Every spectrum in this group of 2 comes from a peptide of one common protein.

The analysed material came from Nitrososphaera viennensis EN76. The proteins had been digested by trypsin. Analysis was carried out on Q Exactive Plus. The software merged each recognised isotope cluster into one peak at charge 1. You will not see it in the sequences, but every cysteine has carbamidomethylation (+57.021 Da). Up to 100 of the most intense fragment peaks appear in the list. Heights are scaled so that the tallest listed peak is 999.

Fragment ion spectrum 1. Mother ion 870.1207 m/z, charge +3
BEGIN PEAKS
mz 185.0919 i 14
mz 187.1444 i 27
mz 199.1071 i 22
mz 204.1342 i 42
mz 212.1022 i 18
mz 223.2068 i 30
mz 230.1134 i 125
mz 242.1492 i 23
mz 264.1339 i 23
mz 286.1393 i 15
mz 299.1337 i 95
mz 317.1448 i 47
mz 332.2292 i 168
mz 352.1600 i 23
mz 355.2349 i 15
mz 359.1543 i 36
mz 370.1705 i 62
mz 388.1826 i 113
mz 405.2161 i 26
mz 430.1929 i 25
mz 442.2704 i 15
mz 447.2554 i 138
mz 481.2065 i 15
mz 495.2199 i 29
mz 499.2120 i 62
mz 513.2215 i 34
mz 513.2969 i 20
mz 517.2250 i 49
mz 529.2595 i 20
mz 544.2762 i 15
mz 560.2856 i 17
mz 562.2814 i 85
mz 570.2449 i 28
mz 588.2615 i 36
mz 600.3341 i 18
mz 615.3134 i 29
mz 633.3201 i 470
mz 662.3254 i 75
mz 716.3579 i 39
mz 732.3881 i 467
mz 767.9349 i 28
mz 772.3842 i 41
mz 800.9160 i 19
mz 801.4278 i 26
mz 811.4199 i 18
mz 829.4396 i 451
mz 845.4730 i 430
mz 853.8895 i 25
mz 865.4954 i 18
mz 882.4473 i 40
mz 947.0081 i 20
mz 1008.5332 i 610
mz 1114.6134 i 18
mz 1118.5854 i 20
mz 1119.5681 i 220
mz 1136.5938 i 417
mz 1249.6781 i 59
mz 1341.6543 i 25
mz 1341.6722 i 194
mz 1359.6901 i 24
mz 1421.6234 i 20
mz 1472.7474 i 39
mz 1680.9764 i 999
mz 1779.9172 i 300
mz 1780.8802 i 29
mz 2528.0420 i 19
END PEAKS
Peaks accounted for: y2 (204.1342) | y3 (332.2292) | y4 (447.2554) | y5 (562.2814) | y6 (633.3201) | y7 (732.3881) | y8 (845.4730) | y9 (1008.5332) | y10 (1136.5938) | y11 (1249.6781) | y17 (1779.9172) | y18^2+ (947.0081) | b3 (230.1134) | b4 (317.1448) | b5 (388.1826) | b6 (517.2250) | b7 (588.2615) | b8 (716.3579) | b9 (829.4396) | b16 (1472.7474) | b17^2+ (800.9160) | b18^2+ (882.4473) | y5-H2O (544.2762) | y6-H2O (615.3134) | y10-H2O (1118.5854) | y10-NH3 (1119.5681) | y10-NH3^2+ (560.2856) | b3-H2O (212.1022) | b4-H2O (299.1337) | b5-H2O (370.1705) | b6-H2O (499.2120) | b15-H2O (1341.6722) | internal PT (199.1071) | internal IQ (242.1492) | internal PTS (286.1393) | internal DDK (359.1543) | internal IQY (405.2161) | internal ADDK (430.1929)
Interpretation: TGASAEAKIPTSGSTIQYLVADDKGK - 99%

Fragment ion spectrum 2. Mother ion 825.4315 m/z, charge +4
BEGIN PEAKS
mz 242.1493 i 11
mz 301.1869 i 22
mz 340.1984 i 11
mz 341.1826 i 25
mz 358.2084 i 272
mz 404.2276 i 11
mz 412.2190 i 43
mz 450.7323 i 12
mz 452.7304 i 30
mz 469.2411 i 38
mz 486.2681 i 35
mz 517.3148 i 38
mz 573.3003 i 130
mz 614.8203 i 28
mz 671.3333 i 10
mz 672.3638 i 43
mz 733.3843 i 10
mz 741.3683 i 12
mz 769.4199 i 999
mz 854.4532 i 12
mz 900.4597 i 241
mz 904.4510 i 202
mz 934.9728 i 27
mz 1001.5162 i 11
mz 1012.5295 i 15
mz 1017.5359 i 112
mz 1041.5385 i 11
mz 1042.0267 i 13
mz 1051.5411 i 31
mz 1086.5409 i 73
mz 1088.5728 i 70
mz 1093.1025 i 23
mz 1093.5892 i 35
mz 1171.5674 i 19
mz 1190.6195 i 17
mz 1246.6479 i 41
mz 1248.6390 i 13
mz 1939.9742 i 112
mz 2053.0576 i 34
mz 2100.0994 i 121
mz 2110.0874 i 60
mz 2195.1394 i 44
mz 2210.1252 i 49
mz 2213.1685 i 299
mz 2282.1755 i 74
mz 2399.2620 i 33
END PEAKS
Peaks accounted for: y3 (358.2084) | y4 (486.2681) | y5 (573.3003) | y6 (672.3638) | y7 (769.4199) | y8 (900.4597) | y8^2+ (450.7323) | y9 (1086.5409) | y16^2+ (934.9728) | y17 (1939.9742) | y18 (2053.0576) | y19 (2110.0874) | y21 (2282.1755) | b3 (404.2276) | b4 (517.3148) | b6 (733.3843) | b8 (904.4510) | b8^2+ (452.7304) | b9 (1017.5359) | b10 (1088.5728) | b12 (1246.6479) | b20 (2100.0994) | b21 (2213.1685) | b22 (2399.2620) | b29^3+ (1051.5411) | y3-H2O (340.1984) | y3-NH3 (341.1826) | y4-NH3 (469.2411) | b12-H2O^2+ (614.8203) | b20-H2O^2+ (1041.5385) | b20-NH3^2+ (1042.0267) | b21-H2O (2195.1394) | internal QL (242.1493) | internal PVSQ (412.2190)
Interpretation: KFQLSENGIATGLAIDRNGNLWMPVSQPNK - 99%

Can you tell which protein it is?
Copper resistance protein CopC/CopD (NVIE_014310, A0A060HR63).

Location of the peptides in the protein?
KFQLSENGIATGLAIDRNGNLWMPVSQPNK (708-737), TGASAEAKIPTSGSTIQYLVADDKGK (877-902).

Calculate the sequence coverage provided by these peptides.
Covered: 56 of 988 residues = 6%.